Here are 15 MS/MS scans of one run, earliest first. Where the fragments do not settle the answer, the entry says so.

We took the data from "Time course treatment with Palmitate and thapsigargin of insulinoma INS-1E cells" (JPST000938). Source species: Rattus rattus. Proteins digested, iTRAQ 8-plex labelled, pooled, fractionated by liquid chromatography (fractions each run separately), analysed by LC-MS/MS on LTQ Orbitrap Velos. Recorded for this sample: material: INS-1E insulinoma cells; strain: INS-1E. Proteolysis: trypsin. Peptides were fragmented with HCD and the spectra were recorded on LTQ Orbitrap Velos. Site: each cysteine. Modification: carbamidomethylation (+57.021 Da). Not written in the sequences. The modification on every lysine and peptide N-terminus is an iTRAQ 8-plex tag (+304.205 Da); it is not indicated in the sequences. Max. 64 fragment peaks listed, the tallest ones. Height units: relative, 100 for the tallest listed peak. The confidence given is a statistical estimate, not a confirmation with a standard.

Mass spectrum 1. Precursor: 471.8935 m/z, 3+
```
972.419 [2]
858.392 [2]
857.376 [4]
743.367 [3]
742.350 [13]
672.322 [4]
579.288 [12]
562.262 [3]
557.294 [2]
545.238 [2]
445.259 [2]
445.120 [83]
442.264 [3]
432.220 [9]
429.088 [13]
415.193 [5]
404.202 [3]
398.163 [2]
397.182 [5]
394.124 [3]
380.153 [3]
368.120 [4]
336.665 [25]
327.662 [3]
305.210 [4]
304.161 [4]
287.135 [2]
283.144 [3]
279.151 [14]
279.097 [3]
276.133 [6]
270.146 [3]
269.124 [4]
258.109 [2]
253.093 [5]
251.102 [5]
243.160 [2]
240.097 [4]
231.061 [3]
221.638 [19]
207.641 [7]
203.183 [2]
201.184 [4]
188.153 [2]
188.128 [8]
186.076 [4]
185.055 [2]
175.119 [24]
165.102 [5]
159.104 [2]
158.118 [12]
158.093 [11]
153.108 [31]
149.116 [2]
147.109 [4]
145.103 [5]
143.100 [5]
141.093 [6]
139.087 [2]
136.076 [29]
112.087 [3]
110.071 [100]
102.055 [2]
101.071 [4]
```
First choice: HDDYFQER 0.99
Calculated mass: 1412.6627 Da
Intensity explained: 58%
Assigned peaks: y1 175.119, y2 304.161, y3 432.220, y4 579.288, y5 742.350, y6 857.376, y7 972.419, b1 442.264, b1++ 221.638, b2 557.294, b2++ 279.151, b3 672.322, b3++ 336.665, y1-NH3 158.093, y2-NH3 287.135, y3-NH3 415.193, y4-NH3 562.262, b2-H2O++ 270.146, b3-H2O++ 327.662, DD internal 231.061, QE-H2O internal 240.097, DY-CO internal 251.102, QE internal 258.109, FQ internal 276.133, DY internal 279.097, DDY internal 394.124, immonium Q 101.071, immonium E 102.055, immonium H 110.071, immonium R-NH3 112.087, immonium Y 136.076, intact tag 305.210, y6 13C 858.392

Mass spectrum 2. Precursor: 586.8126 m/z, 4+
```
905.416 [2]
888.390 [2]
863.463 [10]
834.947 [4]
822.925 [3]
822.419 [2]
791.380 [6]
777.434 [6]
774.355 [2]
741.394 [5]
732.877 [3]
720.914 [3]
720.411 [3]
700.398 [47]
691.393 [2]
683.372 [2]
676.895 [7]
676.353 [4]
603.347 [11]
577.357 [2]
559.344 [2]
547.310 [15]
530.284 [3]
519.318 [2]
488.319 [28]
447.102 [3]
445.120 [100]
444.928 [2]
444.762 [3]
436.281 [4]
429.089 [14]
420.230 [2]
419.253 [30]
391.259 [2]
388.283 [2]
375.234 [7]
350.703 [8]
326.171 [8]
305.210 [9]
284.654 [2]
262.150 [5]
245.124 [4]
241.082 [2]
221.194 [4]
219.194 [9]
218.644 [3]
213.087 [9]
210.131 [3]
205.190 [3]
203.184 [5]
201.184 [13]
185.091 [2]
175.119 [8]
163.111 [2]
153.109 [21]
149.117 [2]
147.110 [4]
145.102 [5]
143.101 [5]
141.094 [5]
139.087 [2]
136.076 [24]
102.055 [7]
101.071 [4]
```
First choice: NQEDNSGKYPDIISR 0.99
Calculated mass: 2343.2280 Da
Intensity explained: 56%
Assigned peaks: y1 175.119, y2 262.150, y3 375.234, y4 488.319, y5 603.347, y6 700.398, y6++ 350.703, y7 863.463, y9++ 676.895, y10++ 720.411, y11++ 777.434, y12++ 834.947, b1 419.253, b2 547.310, b3 676.353, b4 791.380, b8++ 741.394, b9++ 822.925, y2-NH3 245.124, y6-NH3 683.372, b2-NH3 530.284, b4-NH3 774.355, b8-NH3++ 732.877, a1 391.259, a2 519.318, PD-CO internal 185.091, PD internal 213.087, PDI internal 326.171, SGK-H2O internal 559.344, SGK internal 577.357, immonium Q 101.071, immonium E 102.055, immonium Y 136.076, intact tag 305.210, y10++ 13C 720.914

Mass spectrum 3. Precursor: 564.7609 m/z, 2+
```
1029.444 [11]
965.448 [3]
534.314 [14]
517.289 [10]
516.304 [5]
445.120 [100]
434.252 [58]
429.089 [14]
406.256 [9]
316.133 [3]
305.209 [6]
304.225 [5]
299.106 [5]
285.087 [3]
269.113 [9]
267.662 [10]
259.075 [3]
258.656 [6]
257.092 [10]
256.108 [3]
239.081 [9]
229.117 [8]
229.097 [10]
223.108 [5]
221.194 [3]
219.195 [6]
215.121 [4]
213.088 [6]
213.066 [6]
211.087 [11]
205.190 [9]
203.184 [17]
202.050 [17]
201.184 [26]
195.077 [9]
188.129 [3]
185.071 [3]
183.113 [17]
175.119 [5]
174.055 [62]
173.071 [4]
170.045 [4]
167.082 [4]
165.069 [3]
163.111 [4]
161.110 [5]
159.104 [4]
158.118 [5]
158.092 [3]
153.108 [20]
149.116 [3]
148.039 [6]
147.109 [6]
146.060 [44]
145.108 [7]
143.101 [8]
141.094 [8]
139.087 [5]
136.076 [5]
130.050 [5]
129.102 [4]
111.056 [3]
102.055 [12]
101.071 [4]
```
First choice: unassigned

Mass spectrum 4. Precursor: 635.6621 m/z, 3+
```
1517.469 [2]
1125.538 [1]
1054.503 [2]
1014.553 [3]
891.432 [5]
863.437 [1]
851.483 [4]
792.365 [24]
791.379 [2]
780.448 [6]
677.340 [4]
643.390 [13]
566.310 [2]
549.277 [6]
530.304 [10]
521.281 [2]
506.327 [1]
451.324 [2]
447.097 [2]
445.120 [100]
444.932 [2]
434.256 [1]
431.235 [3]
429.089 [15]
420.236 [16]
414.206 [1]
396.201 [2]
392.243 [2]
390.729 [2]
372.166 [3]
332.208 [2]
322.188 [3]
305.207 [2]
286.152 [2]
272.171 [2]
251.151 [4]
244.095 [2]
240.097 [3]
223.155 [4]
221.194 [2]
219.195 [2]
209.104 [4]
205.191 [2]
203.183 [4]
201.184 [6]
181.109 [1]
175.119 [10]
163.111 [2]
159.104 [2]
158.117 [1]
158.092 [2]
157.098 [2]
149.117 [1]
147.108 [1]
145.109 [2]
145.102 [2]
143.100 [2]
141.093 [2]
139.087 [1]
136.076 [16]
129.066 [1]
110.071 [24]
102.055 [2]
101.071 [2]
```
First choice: DEQDVYAHLVQQR 0.99
Calculated mass: 1903.9695 Da
Intensity explained: 52%
Assigned peaks: y1 175.119, y3 431.235, y4 530.304, y5 643.390, y6 780.448, y6++ 390.729, y7 851.483, y8 1014.553, b1 420.236, b2 549.277, b3 677.340, b4 792.365, b5 891.432, b6 1054.503, b7 1125.538, y1-NH3 158.092, y2-NH3 286.152, y3-NH3 414.206, a1 392.243, a2 521.281, a5 863.437, AH-CO internal 181.109, AH internal 209.104, HL-CO internal 223.155, QD internal 244.095, HL internal 251.151, AHL internal 322.188, YAH internal 372.166, immonium Q 101.071, immonium E 102.055, immonium H 110.071, immonium Y 136.076, intact tag 305.207

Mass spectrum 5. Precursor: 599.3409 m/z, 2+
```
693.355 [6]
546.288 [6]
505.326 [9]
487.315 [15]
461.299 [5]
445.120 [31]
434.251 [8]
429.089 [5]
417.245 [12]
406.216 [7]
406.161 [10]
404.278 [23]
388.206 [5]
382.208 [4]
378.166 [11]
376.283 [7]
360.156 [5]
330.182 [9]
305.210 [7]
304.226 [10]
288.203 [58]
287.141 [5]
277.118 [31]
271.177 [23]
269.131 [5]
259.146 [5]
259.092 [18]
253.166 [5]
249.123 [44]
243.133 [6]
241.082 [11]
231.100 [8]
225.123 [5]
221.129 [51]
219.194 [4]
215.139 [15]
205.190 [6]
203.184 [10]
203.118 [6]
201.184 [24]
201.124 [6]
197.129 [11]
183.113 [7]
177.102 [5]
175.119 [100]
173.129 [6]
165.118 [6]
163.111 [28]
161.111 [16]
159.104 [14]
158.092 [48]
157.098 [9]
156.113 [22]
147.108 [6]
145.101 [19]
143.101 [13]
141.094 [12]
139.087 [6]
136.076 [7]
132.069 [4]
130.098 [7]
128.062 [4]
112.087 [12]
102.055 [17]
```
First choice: VTFEELR 0.95
Calculated mass: 1196.6708 Da
Intensity explained: 40%
Assigned peaks: y1 175.119, y2 288.203, y3 417.245, y4 546.288, y5 693.355, b1 404.278, b2 505.326, y1-NH3 158.092, y2-NH3 271.177, b2-H2O 487.315, a1 376.283, TFE-H2O internal 360.156, TFE internal 378.166, FEE internal 406.161, immonium E 102.055, immonium R-NH3 112.087, intact tag 305.210

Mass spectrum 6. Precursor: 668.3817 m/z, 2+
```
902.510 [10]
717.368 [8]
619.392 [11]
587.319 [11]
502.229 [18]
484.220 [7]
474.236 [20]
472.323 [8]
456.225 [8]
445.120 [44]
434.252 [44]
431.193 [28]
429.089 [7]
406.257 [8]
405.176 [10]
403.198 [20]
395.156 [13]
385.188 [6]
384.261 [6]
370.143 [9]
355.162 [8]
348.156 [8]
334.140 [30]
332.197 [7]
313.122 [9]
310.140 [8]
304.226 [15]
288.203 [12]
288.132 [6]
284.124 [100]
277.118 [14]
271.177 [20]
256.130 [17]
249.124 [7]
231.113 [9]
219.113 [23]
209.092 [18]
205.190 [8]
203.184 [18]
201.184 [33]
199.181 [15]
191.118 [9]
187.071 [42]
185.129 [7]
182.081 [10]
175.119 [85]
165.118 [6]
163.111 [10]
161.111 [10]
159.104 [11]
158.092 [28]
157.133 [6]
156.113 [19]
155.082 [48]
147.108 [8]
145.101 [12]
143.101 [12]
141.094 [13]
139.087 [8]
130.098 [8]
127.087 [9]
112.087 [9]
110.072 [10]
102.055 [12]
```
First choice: EPGEFALLR 0.99
Calculated mass: 1334.7501 Da
Intensity explained: 43%
Assigned peaks: y1 175.119, y2 288.203, y4 472.323, y5 619.392, y8 902.510, b1 434.252, b4 717.368, y1-NH3 158.092, y2-NH3 271.177, y3-NH3 384.261, a1 406.257, PGE internal 284.124, FAL internal 332.197, GEF internal 334.140, EFA internal 348.156, GEFA internal 405.176, PGEF internal 431.193, PGEFA internal 502.229, immonium E 102.055, immonium R-NH3 112.087

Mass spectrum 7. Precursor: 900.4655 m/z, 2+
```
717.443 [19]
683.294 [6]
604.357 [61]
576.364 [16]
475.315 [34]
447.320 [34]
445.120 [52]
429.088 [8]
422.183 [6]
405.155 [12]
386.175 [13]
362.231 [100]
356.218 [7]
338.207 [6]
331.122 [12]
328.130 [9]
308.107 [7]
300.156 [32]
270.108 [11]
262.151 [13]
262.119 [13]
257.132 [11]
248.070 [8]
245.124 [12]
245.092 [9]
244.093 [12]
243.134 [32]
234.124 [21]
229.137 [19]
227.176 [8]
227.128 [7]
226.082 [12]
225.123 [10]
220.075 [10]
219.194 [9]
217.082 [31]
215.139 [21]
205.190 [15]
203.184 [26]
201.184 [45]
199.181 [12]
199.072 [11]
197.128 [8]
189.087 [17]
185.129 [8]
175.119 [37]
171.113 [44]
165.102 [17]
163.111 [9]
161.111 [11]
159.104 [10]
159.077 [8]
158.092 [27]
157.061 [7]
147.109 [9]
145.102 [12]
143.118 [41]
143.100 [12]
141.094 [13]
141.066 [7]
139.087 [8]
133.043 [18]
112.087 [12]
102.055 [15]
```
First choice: GLELIASENFCSR 0.99
Calculated mass: 1798.9190 Da
Intensity explained: 38%
Assigned peaks: y1 175.119, y2 262.151, y3 422.183, y5 683.294, b1 362.231, b2 475.315, b3 604.357, b4 717.443, y1-NH3 158.092, y2-NH3 245.124, y3-NH3 405.155, a2 447.320, a3 576.364, SEN internal 331.122, LEL-H2O internal 338.207, LEL internal 356.218, immonium E 102.055, immonium R-NH3 112.087, immonium C(cam) 133.043

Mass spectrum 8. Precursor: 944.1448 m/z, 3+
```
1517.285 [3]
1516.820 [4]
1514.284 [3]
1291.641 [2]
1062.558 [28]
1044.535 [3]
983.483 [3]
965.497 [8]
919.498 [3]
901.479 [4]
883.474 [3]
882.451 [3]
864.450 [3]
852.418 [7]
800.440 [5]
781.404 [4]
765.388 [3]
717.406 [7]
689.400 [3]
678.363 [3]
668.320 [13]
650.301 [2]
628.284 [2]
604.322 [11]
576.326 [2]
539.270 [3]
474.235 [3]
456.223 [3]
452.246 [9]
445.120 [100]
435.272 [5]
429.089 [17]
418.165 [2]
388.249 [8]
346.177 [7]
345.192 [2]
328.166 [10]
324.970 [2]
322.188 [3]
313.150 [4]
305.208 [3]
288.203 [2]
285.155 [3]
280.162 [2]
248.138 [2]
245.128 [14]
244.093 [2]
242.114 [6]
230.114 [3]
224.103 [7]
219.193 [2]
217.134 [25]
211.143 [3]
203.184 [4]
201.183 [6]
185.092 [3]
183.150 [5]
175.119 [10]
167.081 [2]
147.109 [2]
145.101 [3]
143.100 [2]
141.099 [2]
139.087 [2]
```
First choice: M[+15.9949]SEITTPSGAPFTQPLSSNEIFR 0.99
Calculated mass: 2829.4162 Da
Intensity explained: 41%
Assigned peaks: y1 175.119, y2 322.188, y3 435.272, y5 678.363, y6 765.388, y7 852.418, y8 965.497, y9 1062.558, y11 1291.641, b1 452.246, b2 539.270, b3 668.320, b4 781.404, b5 882.451, b6 983.483, y9-H2O 1044.535, b3-CH4SO 604.322, b3-H2O 650.301, b4-CH4SO 717.406, b5-H2O 864.450, b6-CH4SO 919.498, PSG-H2O internal 224.103, PSG internal 242.114, PSGA internal 313.150, PFT-H2O internal 328.166, PFT internal 346.177, PFTQ internal 474.235, PLSSNE internal 628.284, intact tag 305.208

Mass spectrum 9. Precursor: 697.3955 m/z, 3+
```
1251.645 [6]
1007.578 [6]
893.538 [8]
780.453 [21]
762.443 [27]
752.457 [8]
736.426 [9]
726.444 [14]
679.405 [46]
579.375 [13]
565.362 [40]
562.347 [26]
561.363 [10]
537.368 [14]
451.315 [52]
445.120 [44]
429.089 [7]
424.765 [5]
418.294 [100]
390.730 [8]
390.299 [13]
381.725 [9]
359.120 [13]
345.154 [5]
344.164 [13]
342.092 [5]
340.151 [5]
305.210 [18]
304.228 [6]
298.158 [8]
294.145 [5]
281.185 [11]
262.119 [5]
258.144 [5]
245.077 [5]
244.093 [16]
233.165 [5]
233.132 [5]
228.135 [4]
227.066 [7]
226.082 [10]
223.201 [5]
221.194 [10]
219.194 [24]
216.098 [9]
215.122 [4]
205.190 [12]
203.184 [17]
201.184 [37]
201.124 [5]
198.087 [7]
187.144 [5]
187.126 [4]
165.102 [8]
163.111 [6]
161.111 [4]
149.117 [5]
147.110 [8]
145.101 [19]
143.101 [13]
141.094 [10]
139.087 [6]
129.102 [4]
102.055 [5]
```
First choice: LFNTLNEDLFQK 0.99
Calculated mass: 2089.1669 Da
Intensity explained: 58%
Assigned peaks: y1 451.315, y2 579.375, y3 726.444, b1 418.294, b2 565.362, b3 679.405, b4 780.453, b5 893.538, b6 1007.578, b8 1251.645, y2-H2O 561.363, y2-NH3 562.347, b4-H2O 762.443, a1 390.299, a2 537.368, a4 752.457, NT-H2O internal 198.087, NT internal 216.098, NE-H2O internal 226.082, ED-H2O internal 227.066, LN internal 228.135, NE internal 244.093, ED internal 245.077, FN internal 262.119, NED internal 359.120, immonium E 102.055, intact tag 305.210

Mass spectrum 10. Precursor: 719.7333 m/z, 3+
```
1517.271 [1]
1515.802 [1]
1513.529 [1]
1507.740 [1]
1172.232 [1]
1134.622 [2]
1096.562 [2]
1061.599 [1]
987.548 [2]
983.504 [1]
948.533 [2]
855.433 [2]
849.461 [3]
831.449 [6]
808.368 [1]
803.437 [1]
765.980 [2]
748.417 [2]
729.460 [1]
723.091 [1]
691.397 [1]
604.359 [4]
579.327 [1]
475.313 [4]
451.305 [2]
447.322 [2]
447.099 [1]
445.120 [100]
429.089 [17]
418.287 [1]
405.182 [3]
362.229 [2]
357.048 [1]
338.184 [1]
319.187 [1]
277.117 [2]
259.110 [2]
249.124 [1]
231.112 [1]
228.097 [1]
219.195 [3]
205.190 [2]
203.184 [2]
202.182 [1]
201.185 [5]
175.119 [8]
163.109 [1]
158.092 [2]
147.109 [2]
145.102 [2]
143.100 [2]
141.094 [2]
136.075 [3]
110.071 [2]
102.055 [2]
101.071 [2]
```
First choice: GLESGTVLIQFEQLYR 0.99
Calculated mass: 2156.1784 Da
Intensity explained: 24%
Assigned peaks: y1 175.119, y2 338.184, y4 579.327, y6 855.433, y7 983.504, y8 1096.562, b1 362.229, b2 475.313, b3 604.359, b4 691.397, b5 748.417, b6 849.461, b7 948.533, b8 1061.599, y1-NH3 158.092, b6-H2O 831.449, a2 447.322, QFE internal 405.182, immonium Q 101.071, immonium E 102.055, immonium Y 136.075

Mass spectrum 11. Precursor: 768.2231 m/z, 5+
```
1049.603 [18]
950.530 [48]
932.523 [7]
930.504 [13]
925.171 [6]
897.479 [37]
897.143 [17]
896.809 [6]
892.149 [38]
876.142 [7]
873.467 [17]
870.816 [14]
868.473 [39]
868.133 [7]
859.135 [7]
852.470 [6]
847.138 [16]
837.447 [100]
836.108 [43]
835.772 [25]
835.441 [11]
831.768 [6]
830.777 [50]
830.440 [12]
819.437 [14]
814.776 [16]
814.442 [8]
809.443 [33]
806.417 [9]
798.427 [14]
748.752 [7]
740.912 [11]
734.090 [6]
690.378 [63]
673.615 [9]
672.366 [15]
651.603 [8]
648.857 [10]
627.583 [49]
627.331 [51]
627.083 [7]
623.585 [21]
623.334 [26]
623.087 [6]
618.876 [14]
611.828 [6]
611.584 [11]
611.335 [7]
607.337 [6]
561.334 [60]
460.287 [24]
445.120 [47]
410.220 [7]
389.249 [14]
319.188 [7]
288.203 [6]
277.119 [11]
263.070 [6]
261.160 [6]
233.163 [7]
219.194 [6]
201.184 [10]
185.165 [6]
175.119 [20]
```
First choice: no reliable match

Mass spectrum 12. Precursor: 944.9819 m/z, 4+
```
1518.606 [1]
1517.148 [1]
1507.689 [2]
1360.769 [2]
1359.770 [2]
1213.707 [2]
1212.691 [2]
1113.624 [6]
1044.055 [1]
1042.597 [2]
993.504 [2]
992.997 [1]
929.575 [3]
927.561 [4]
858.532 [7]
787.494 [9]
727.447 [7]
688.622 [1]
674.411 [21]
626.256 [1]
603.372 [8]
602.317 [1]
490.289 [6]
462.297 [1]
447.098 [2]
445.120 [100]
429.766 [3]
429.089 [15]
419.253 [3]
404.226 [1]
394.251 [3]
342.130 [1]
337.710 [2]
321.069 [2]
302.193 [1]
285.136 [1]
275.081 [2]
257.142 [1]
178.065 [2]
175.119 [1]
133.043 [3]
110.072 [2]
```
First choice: NALAIAANCCQSITPDEFHFVADSLPLLTQR 0.99
Calculated mass: 3775.8969 Da
Intensity explained: 41%
Assigned peaks: y1 175.119, y3 404.226, y6 727.447, y8 927.561, y9 1042.597, y10 1113.624, y11 1212.691, y12 1359.770, y17++ 992.997, b1 419.253, b2 490.289, b3 603.372, b4 674.411, b5 787.494, b6 858.532, b7 929.575, a2 462.297, PDE internal 342.130, PDEFH internal 626.256, immonium H 110.072, immonium C(cam) 133.043, y17++ 13C 993.504, y11 13C 1213.707, y12 13C 1360.769

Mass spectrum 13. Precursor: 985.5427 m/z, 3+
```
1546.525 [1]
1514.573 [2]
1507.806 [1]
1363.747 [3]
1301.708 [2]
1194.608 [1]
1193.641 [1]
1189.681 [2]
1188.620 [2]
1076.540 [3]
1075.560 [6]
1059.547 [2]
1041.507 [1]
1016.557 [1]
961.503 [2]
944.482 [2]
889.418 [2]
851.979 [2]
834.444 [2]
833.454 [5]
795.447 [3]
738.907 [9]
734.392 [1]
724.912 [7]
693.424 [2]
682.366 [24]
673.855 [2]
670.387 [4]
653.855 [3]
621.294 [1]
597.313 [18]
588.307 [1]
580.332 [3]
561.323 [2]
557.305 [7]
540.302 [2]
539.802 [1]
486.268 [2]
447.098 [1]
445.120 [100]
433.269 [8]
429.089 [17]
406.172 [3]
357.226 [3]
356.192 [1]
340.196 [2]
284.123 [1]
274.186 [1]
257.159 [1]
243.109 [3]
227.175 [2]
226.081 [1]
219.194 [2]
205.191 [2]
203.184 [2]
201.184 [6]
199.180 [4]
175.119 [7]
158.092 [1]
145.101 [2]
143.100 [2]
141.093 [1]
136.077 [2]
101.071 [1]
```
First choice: QFLNRDDIGIILINQYIAEM[+15.9949]VR 0.99
Calculated mass: 2953.6002 Da
Intensity explained: 44%
Assigned peaks: y1 175.119, y2 274.186, y5 621.294, y6 734.392, b1 433.269, b2 580.332, b3 693.424, b6++ 539.802, b7 1193.641, b7++ 597.313, b8++ 653.855, b9 1363.747, b9++ 682.366, b10++ 738.907, b11++ 795.447, b12++ 851.979, y1-NH3 158.092, y2-NH3 257.159, y3-CH4SO 357.226, y4-CH4SO 486.268, y5-CH4SO 557.305, y6-CH4SO 670.387, y7-CH4SO 833.454, y8-CH4SO 961.503, y9-CH4SO 1075.560, y10-CH4SO 1188.620, y11-CH4SO 1301.708, b7-H2O++ 588.307, b9-NH3++ 673.855, INQ internal 356.192, NQY internal 406.172, immonium Q 101.071, immonium Y 136.077, b6++ 13C 540.302, y7-CH4SO 13C 834.444

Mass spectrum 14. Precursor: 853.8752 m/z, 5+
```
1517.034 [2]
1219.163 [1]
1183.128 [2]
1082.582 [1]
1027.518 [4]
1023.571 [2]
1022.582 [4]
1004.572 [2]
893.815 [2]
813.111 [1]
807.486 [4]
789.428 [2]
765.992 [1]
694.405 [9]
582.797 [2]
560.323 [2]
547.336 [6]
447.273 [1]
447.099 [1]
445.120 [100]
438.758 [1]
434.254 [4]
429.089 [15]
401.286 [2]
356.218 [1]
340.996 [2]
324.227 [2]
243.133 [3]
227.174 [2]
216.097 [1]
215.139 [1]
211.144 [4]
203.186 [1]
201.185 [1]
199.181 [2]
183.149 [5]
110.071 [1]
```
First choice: EIFLSQPILLELEAPLKICGDIHGQYYDLLR 0.90
Calculated mass: 4264.3431 Da
Intensity explained: 23%
Assigned peaks: y3 401.286, y8 1027.518, y9++ 582.797, y17++ 1183.128, b1 434.254, b2 547.336, b3 694.405, b4 807.486, b6 1022.582, b6-H2O 1004.572, PIL internal 324.227, LLE internal 356.218, immonium H 110.071, b6 13C 1023.571

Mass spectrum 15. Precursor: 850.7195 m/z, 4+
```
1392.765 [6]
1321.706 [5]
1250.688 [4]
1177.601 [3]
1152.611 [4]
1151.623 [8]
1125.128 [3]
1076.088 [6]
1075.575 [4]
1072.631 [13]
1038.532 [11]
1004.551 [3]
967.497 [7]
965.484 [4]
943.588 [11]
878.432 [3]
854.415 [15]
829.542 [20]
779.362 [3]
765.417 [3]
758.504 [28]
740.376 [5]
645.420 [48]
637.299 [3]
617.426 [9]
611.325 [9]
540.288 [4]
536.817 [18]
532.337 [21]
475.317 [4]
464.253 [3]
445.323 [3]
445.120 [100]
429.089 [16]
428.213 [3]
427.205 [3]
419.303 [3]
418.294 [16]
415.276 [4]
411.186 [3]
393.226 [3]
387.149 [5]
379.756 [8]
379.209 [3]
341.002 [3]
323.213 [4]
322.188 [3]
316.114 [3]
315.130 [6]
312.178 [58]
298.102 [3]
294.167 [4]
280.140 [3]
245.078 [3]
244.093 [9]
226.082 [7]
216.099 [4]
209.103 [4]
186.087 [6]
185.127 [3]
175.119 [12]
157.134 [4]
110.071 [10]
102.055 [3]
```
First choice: IGGILANELSVDEAALHAAVIAINEAIDHR 0.99
Calculated mass: 3398.8465 Da
Intensity explained: 71%
Assigned peaks: y1 175.119, y2 312.178, y3 427.205, y4 540.288, y5 611.325, y6 740.376, y7 854.415, y8 967.497, y9 1038.532, y10 1151.623, y11 1250.688, y12 1321.706, y13 1392.765, y14++ 765.417, b1 418.294, b2 475.317, b3 532.337, b4 645.420, b5 758.504, b6 829.542, b7 943.588, b8 1072.631, b17++ 1004.551, b19++ 1075.575, b20++ 1125.128, y2-H2O 294.167, a4 617.426, LA-CO internal 157.134, LA internal 185.127, AN internal 186.087, HA internal 209.103, NE-CO internal 216.099, NE-H2O internal 226.082, NE internal 244.093, DE internal 245.078, HAA internal 280.140, DEA-H2O internal 298.102, ANE internal 315.130, DEA internal 316.114, ALH internal 322.188, HAAV internal 379.209, DEAA internal 387.149, AALH internal 393.226, LANE internal 428.213, immonium E 102.055, immonium H 110.071, b1 13C 419.303, b19++ 13C 1076.088, y10 13C 1152.611